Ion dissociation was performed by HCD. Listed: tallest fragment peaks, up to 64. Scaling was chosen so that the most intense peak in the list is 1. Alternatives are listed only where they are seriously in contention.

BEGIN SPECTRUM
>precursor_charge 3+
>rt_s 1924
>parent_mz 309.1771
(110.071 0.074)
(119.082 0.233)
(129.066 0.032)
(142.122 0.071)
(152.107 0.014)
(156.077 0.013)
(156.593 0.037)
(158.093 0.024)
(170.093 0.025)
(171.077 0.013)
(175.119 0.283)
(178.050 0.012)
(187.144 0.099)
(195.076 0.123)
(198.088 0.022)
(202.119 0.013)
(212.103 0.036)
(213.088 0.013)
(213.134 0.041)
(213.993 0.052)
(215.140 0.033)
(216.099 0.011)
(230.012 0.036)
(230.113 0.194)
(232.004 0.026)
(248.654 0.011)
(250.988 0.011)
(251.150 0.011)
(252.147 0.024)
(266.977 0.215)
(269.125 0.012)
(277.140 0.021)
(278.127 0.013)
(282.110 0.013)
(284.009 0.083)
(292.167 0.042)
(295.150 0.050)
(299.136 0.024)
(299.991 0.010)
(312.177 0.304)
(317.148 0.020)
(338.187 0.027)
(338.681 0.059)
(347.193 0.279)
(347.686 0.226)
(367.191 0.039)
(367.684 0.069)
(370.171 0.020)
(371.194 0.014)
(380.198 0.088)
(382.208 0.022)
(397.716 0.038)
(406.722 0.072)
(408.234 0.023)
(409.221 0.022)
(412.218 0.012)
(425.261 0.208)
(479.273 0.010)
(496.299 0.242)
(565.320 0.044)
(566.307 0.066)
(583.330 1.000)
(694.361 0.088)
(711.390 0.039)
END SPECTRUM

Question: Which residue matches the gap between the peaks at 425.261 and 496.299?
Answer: For a gap of 71.038, the match is alanine (A), with residue mass 71.037.

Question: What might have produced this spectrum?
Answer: ITQSALHR
How sure: 0.99

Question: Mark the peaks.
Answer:
- 175.119: y1 +R
- 312.177: y2 +H
- 156.593: y2(2+)
- 425.261: y3 +L
- 213.134: y3(2+)
- 496.299: y4 +A
- 248.654: y4(2+)
- 583.330: y5 +S
- 292.167: y5(2+)
- 711.390: y6 +Q
- 406.722: y7(2+) +T
- 215.140: b2 +IT
- 158.093: y1-NH3
- 295.150: y2-NH3
- 408.234: y3-NH3
- 479.273: y4-NH3
- 565.320: y5-H2O
- 566.307: y5-NH3
- 694.361: y6-NH3
- 347.193: y6-H2O(2+)
- 347.686: y6-NH3(2+)
- 397.716: y7-H2O(2+)
- 412.218: b4-H2O
- 187.144: a2
- 198.088: int. QS-H2O
- 202.119: int. TQ-CO
- 212.103: int. TQ-H2O
- 216.099: int. QS
- 230.113: int. TQ
- 251.150: int. LH
- 299.136: int. TQS-H2O
- 317.148: int. TQS
- 409.221: int. SALH
- 110.071: immonium H

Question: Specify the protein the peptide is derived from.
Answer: Sodium channel modifier 1 (SCNM1, Q9BWG6), residues 113 to 120.